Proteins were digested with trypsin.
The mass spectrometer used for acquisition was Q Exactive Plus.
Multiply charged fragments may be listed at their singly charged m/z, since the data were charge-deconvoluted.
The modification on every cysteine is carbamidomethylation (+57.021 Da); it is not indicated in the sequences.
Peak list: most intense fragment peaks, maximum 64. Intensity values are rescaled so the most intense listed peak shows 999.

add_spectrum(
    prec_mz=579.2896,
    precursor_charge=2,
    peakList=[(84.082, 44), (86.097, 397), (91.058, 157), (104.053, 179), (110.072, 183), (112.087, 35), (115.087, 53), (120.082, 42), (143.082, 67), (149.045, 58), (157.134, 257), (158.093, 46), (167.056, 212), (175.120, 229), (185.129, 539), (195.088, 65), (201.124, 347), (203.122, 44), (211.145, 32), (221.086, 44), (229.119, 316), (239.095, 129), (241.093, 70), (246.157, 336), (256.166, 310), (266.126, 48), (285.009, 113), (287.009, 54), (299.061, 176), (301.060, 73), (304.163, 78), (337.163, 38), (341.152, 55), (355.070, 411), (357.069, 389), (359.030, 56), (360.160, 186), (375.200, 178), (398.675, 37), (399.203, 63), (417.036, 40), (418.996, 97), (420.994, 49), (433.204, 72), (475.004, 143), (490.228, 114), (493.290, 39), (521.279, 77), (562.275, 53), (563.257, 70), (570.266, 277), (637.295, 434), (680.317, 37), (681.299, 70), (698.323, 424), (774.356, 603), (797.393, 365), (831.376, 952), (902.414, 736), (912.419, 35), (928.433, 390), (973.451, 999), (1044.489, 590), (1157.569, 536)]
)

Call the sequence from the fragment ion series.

The precursor's neutral mass is 1156.565 Da, given m/z 579.2896 and charge 2+.

Beginning at water plus a proton (19.018), read the y ions from the C-terminus:
y1 175.120: +156.102 = R
y2 246.157: +71.037 = A
y3 375.200: +129.043 = E
y4 490.228: +115.028 = D
y5 637.295: +147.067 = F
y6 774.356: +137.061 = H
y7 831.376: +57.020 = G
y8 902.414: +71.038 = A
y9 973.451: +71.037 = A
y10 1044.489: +71.038 = A
Remainder from the last y ion to MH+: 113.08 = L/I

Start at 1.007 (a proton) and follow the b series from the N-terminus:
b2 185.129: +184.122 = possibly A + L/I
b3 256.166: +71.037 = A
b? 912.419: +656.253 = a gap, not read here
Spacing between the final b ion and MH+ minus water: 227.14 = possibly A + R, or L/I + N, or Q + V

LAAAGHFDEAR, calculated mass 1156.563 Da, is the peptide that was matched. The mass differences alone cannot distinguish L from I.

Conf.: near certain
Peaks accounted for: {"y9": 973.451, "y7": 831.376, "y8": 902.414, "y6": 774.356, "y10": 1044.489, "b2": 185.129, "precursor": 1157.569, "y5": 637.295, "L/I immonium": 86.097, "y2": 246.157, "b3": 256.166, "a2": 157.134, "y1": 175.120, "H immonium": 110.072, "y3": 375.200, "y4": 490.228, "AA internal": 143.082, "GH internal": 195.088, "AA-28 internal": 115.087, "AGH internal": 266.126, "y1-17": 158.093, "F immonium": 120.082, "AAGH internal": 337.163, "b9": 912.419, "R-17 immonium": 112.087}